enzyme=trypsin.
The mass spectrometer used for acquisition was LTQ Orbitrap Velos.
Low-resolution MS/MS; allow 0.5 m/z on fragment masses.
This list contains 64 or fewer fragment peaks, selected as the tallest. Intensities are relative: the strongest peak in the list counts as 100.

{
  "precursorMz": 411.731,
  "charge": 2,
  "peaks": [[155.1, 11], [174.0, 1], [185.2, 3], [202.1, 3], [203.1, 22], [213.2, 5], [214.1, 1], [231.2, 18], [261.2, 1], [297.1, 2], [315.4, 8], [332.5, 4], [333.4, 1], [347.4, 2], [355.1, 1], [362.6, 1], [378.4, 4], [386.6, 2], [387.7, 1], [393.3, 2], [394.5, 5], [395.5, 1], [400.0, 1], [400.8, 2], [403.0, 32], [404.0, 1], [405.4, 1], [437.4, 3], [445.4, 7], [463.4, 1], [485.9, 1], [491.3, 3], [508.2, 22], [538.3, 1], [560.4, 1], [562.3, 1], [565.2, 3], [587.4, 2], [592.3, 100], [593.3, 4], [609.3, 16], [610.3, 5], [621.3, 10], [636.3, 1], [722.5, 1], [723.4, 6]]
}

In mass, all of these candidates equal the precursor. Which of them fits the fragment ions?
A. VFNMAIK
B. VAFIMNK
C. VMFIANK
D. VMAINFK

Choice C, VMFIANK.

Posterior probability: 0.99
Identified fragments: 332.5 is y3 +ANK; 445.4 is y4 +I; 592.3 is y5 +F; 723.4 is y6 +M; 231.2 is b2 +VM; 378.4 is b3 +F; 491.3 is b4 +I; 315.4 is y3-NH3; 213.2 is b2-H2O; 203.1 is a2; 403.0 is parent-H2O^2; 593.3 is y5 13C